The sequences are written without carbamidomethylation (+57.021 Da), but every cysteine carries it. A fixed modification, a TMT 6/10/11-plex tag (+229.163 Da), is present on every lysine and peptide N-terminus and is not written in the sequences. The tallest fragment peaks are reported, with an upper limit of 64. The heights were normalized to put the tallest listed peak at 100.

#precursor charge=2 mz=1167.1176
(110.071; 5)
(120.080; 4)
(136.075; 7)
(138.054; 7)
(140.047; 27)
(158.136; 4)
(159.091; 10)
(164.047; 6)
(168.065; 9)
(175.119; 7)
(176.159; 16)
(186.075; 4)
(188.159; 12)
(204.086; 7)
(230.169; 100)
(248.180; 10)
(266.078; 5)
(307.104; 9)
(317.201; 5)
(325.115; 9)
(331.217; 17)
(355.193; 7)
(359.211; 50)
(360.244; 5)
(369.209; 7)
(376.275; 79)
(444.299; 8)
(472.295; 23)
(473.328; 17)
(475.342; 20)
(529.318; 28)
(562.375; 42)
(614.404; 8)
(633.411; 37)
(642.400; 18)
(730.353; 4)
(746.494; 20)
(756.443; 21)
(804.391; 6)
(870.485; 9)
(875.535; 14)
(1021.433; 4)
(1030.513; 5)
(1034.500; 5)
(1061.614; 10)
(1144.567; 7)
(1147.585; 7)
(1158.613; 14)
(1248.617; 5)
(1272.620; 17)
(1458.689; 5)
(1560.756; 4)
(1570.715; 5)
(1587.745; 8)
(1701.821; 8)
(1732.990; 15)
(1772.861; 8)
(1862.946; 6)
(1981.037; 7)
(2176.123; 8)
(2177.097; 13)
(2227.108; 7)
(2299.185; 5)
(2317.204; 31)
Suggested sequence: ELGLNNCNQWEIASVK, 0.99
Theoretical neutral mass: 2332.2251 Da; Intensity explained: 64%; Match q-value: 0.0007; Species: Nematostella vectensis; Observed mass: 2332.221 Da; Order taken from the database: none
Ion assignments:
376.275 y1
475.342 y2
562.375 y3
633.411 y4
746.494 y5
875.535 y6
1061.614 y7
359.211 b1
472.295 b2
529.318 b3
642.400 b4
756.443 b5
870.485 b6
1030.513 b7
1144.567 b8
1272.620 b9
1458.689 b10
1587.745 b11
1560.756 y11-17
1570.715 b11-17
331.217 a1
444.299 a2
614.404 a4
1158.613 precursor-17^2
159.091 imm(W)
230.169 cleaved tag

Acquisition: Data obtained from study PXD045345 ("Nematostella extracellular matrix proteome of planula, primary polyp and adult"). In terms of species, the sample is from Nematostella vectensis. Sample conditions: material: decellularized mesoglea (extracellular matrix). The protein sample was treated with trypsin for digestion. The mass spectrometer used for acquisition was Q Exactive.